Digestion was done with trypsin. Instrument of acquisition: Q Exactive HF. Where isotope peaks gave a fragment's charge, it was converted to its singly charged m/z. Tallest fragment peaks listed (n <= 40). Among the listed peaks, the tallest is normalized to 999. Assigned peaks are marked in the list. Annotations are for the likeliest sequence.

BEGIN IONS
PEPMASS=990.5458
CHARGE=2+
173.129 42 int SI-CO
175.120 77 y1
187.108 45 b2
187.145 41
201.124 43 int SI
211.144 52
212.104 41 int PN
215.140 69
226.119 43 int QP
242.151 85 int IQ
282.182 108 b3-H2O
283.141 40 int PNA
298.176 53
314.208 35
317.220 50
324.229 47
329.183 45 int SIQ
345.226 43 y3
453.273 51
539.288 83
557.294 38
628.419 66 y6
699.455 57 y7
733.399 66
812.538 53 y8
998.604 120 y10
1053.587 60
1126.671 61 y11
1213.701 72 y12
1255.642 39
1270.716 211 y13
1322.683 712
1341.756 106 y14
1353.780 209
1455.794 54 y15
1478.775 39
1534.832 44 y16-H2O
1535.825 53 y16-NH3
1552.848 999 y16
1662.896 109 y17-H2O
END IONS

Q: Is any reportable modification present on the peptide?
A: Modifications to report: none.

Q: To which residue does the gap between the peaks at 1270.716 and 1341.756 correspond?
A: The gap comes to 71.040. The residue that fits is alanine (A), residue mass 71.037.

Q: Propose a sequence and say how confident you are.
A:
  VSIQPNAGSQGELAGLLAVR 0.99

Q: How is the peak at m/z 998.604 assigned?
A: The ion y10 accounts for m/z 998.604: the last 10 residues (GELAGLLAVR), charge 1+.

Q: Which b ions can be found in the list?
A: b2.